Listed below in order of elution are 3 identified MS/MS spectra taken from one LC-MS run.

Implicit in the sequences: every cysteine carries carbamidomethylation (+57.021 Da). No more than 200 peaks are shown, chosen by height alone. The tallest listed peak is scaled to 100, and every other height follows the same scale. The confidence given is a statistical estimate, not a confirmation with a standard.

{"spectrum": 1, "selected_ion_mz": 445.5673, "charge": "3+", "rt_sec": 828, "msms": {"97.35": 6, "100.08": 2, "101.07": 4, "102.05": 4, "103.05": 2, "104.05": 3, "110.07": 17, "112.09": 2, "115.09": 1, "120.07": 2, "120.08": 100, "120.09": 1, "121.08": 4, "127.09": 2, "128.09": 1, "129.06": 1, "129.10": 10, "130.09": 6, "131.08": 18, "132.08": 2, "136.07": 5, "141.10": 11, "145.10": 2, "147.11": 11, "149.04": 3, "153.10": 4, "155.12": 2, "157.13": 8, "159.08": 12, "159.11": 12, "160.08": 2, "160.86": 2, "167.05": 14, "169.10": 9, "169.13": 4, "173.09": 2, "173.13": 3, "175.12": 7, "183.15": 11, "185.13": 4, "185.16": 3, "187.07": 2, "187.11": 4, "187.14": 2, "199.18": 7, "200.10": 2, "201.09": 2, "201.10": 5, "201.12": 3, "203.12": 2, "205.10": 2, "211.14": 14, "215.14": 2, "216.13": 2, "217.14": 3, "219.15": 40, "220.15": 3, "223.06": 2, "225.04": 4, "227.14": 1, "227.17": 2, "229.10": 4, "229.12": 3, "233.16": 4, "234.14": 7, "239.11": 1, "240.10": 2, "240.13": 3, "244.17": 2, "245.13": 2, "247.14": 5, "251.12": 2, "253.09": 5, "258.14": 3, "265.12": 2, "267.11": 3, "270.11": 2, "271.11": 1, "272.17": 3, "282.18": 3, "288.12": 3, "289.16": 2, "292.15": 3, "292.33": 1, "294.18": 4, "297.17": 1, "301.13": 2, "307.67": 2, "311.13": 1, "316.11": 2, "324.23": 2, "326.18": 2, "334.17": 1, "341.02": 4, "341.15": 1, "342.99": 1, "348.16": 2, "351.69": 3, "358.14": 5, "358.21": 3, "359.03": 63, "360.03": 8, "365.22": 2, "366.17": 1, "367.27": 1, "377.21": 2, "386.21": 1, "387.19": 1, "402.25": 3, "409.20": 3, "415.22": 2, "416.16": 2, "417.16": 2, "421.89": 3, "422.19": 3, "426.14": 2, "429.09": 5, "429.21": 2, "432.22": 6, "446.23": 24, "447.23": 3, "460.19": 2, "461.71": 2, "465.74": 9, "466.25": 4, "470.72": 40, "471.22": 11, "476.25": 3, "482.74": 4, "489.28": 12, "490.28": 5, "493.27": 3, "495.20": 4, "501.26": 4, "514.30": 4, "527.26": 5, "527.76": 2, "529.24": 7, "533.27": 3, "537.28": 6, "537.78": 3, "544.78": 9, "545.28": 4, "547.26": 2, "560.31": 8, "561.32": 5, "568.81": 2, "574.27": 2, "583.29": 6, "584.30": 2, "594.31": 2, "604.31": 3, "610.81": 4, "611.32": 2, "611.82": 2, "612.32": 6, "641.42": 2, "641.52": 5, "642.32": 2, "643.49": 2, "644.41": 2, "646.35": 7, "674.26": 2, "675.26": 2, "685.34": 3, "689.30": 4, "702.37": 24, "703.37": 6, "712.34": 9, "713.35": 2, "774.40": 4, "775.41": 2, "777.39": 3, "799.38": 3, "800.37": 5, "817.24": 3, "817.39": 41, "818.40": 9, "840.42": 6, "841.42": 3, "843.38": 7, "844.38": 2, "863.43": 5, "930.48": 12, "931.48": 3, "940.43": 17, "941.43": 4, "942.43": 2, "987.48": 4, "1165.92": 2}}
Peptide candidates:
#1 FVSAIDGMRPNK - 99%
Error: -0.9 ppm | Bond coverage: 10 of 11 | From protein: Scavenger receptor class B member 2 (SCARB2, A0A8C0TQJ6) | Order not shown by the fragments: G7-M8
Fragment annotation:
  120.08 immonium F
  817.39 y_7
  219.15 a_2
  702.37 y_6
  131.08 y_2(2+)
  930.48 y_8
  147.11 y_1
  129.10 y_1-H2O
  465.74 y_8(2+)
  818.40 y_7 13C
  544.78 y_10(2+)
  130.09 y_1-NH3
  703.37 y_6 13C
  247.14 b_2
  800.37 y_7-NH3
  545.28 y_10(2+) 13C
  466.25 y_8(2+) 13C
  514.30 y_4
  121.08 immonium F 13C
  501.26 y_9(2+)
  240.13 int. VSA-H2O
  358.21 y_3
  799.38 y_7-H2O
  351.69 y_6(2+)
  220.15 a_2 13C
  258.14 int. VSA
  931.48 y_8 13C
  685.34 y_6-NH3
  409.20 y_7(2+)
  104.05 immonium M
  594.31 y_11(2+)
  460.19 int. DGMR
  112.09 immonium R-NH3
  387.19 int. SAID
  334.17 b_3
Probable co-eluting peptide: ATDAEADVASLNR (3+, m/z 444.88): b_2 173.09, y_1 175.12, b_3 288.12, y_2 289.16, y_3 402.25, y_4 489.28, y_5 560.31, b_7 674.26, y_7 774.40

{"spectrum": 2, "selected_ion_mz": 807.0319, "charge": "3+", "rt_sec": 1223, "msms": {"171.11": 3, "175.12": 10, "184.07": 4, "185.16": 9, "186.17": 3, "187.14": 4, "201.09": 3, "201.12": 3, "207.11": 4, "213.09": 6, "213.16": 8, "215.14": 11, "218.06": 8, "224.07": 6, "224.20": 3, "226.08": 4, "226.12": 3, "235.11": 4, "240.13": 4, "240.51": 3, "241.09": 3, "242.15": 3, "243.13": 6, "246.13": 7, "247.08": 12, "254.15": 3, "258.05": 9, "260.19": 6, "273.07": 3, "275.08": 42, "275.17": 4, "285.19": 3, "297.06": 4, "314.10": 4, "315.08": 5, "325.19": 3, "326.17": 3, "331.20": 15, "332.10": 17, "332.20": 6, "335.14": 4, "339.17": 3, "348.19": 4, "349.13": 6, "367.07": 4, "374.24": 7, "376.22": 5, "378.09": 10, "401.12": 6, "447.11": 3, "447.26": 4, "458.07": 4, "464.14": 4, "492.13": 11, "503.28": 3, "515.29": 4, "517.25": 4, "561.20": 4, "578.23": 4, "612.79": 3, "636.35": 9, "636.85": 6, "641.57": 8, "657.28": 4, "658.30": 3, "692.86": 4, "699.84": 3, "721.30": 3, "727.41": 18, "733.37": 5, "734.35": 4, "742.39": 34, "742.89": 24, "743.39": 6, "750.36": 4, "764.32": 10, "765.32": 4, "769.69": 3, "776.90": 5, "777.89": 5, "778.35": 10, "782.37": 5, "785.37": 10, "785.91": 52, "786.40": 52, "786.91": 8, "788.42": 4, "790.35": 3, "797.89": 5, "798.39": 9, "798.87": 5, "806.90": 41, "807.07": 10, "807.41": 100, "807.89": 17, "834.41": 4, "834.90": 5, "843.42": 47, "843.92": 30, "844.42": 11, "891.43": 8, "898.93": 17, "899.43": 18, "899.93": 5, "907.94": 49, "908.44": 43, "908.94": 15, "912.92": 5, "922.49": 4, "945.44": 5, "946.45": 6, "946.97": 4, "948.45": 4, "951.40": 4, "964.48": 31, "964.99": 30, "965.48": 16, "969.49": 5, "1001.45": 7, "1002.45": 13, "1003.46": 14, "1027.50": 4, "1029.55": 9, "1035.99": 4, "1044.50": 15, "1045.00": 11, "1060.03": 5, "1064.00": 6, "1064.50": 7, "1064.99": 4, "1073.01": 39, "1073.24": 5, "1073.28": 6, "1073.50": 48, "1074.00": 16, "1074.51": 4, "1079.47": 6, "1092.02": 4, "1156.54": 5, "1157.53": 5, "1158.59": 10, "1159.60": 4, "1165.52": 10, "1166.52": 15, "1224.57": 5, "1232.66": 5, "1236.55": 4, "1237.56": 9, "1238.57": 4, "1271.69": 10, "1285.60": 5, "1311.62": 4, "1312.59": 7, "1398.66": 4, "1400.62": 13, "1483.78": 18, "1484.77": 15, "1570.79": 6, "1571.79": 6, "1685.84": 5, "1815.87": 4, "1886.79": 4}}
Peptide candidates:
#1 NCGCLEDSPDLEQLREENLK - 99%
Error: -2.2 ppm | Bond coverage: 13 of 19 | From protein: Arginine--tRNA ligase, cytoplasmic (RARS1, A0A8C0Q2E6) | Order not shown by the fragments: N1-C2, P9-D10, L11-E12, Q13-L14, R15-E16, L19-K20
Fragment annotation:
  785.91 y_13(2+)
  786.40 y_13(2+) 13C
  907.94 y_15(2+)
  1073.50 y_18(2+) 13C
  843.42 y_14(2+)
  908.44 y_15(2+) 13C
  275.08 b_2
  1073.01 y_18(2+)
  742.39 y_12(2+)
  964.48 y_16(2+)
  964.99 y_16(2+) 13C
  843.92 y_14(2+) 13C
  742.89 y_12(2+) 13C
  1483.78 y_12
  899.43 y_15-H2O(2+) 13C
  898.93 y_15-H2O(2+)
  332.10 b_3
  965.48 y_16(2+) 13C2
  1074.00 y_18(2+) 13C2
  1044.50 y_17(2+)
  1484.77 y_12 13C
  908.94 y_15(2+) 13C2
  247.08 a_2
  492.13 b_4
  1045.00 y_17(2+) 13C
  844.42 y_14(2+) 13C2
  215.14 int. LE-CO
  378.09 int. CGC
  1271.69 y_10
  636.35 y_10(2+)
  1029.55 y_8
  258.05 b_2-NH3
  786.91 y_13(2+) 13C2
  218.06 int. CG
  374.24 y_3
  1064.50 y_18-H2O(2+) 13C
  213.09 int. PD
  260.19 y_2
  243.13 int. LE
  1571.79 y_13 13C
  636.85 y_10(2+) 13C
  743.39 y_12(2+) 13C2
  1570.79 y_13
  1064.00 y_18-H2O(2+)
  834.90 y_14-NH3(2+)
  899.93 y_15-H2O(2+) 13C2
  315.08 b_3-NH3
  1685.84 y_14
  776.90 y_13-H2O(2+)
  314.10 b_3-H2O
  834.41 y_14-H2O(2+)
  1074.51 y_18(2+) 13C3
  788.42 y_6
  464.14 a_4
  1035.99 y_17-NH3(2+)
  515.29 y_8(2+)
  503.28 y_4
  242.15 int. QL

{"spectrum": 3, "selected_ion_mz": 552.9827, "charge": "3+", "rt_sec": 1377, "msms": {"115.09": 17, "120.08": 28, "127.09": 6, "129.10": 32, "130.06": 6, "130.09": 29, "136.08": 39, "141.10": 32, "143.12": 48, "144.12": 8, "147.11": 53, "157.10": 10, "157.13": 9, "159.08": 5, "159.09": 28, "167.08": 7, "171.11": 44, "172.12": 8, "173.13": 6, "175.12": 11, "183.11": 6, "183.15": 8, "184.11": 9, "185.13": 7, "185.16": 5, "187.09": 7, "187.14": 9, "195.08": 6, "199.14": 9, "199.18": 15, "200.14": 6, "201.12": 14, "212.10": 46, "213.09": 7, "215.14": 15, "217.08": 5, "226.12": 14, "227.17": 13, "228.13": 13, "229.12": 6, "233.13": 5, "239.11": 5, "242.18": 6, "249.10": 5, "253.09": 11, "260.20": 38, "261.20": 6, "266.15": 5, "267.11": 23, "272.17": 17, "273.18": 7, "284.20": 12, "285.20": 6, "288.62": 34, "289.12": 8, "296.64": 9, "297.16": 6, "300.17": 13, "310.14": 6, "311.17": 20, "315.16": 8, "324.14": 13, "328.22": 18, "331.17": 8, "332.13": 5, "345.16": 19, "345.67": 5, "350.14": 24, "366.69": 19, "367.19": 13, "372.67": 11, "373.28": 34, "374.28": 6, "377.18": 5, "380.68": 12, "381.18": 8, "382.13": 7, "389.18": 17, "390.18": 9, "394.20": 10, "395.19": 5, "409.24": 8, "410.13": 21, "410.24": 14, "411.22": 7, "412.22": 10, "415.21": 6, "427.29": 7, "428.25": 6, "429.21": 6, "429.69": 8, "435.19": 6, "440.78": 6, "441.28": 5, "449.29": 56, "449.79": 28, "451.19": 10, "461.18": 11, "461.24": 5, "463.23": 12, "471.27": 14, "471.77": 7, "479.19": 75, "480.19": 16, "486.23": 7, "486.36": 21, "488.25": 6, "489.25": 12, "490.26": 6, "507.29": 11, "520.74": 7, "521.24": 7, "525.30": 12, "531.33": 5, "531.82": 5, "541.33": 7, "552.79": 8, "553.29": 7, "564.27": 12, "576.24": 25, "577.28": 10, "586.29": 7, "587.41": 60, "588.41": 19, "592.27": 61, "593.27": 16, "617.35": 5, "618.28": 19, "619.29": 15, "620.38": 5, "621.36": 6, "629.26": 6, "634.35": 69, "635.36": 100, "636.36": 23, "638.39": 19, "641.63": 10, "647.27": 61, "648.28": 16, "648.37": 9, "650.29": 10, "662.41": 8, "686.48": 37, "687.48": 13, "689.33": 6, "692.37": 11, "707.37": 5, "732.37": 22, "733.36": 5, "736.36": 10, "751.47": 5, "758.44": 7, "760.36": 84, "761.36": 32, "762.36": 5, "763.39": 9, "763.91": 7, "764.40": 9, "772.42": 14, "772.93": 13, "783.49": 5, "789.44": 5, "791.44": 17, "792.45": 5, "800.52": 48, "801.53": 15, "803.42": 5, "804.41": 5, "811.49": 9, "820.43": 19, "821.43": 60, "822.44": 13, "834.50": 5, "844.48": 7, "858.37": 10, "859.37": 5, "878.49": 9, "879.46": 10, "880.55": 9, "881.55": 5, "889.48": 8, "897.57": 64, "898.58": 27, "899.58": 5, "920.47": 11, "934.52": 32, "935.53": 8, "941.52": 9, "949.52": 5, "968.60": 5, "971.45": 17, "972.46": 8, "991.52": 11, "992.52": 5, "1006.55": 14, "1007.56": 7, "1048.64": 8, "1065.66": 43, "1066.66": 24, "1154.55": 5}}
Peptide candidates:
#1 IPDHEPAPNVTILLK - 99%
Error: +1.0 ppm | Bond coverage: 12 of 14 | From protein: Ribosome-binding protein 1 (RRBP1, Q28298) | Order not shown by the fragments: P2-H4
Fragment annotation:
  760.36 b_7
  479.19 int. PDHE
  897.57 y_8
  647.27 int. PDHEPA
  592.27 b_5
  587.41 y_5
  449.29 y_8(2+)
  147.11 y_1
  800.52 y_7
  1065.66 y_10
  260.20 y_2
  686.48 y_6
  373.28 y_3
  129.10 y_1-H2O
  761.36 b_7 13C
  130.09 y_1-NH3
  449.79 y_8(2+) 13C
  898.58 y_8 13C
  576.24 int. PDHEP
  1066.66 y_10 13C
  350.14 int. PDH
  732.37 a_7
  486.36 y_4
  311.17 int. PNV
  588.41 y_5 13C
  345.16 b_6(2+)
  638.39 int. PNVTIL
  328.22 int. TIL
  971.45 b_9
  648.28 int. PDHEPA 13C
  593.27 b_5 13C
  480.19 int. PDHE 13C
  801.53 y_7 13C
  772.42 y_14(2+)
  772.93 y_14(2+) 13C
  687.48 y_6 13C
  463.23 b_4
  564.27 a_5
  525.30 int. PNVTI
  380.68 b_7(2+)
  577.28 b_11-H2O(2+)
  412.22 int. PNVT
  296.64 b_5(2+)
  880.55 y_8-NH3
  187.14 y_3(2+)
  1048.64 y_10-NH3
  183.15 a_2
  381.18 b_7(2+) 13C
  315.16 int. NVT
  427.29 int. VTIL
  586.29 b_11(2+)
  382.13 int. DHE
  763.91 y_14-NH3(2+)
  486.23 b_9(2+)
  297.16 int. NVT-H2O
  374.28 y_3 13C
  440.78 y_8-NH3(2+)
  429.21 b_8(2+)
  261.20 y_2 13C
  428.25 int. NVTI
  242.18 y_2-H2O
  899.58 y_8 13C2
  783.49 y_7-NH3
  345.67 b_6(2+) 13C
  441.28 y_8-NH3(2+) 13C
  762.36 b_7 13C2
  395.19 int. EPAP
  881.55 y_8-NH3 13C
  266.15 int. PAP

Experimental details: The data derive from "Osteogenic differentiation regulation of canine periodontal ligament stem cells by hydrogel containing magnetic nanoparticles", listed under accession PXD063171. The biological source of the sample is Canis lupus lupus. Sample details: material: periodontal ligament stem cells. The sample was digested using trypsin. Measured on Q Exactive.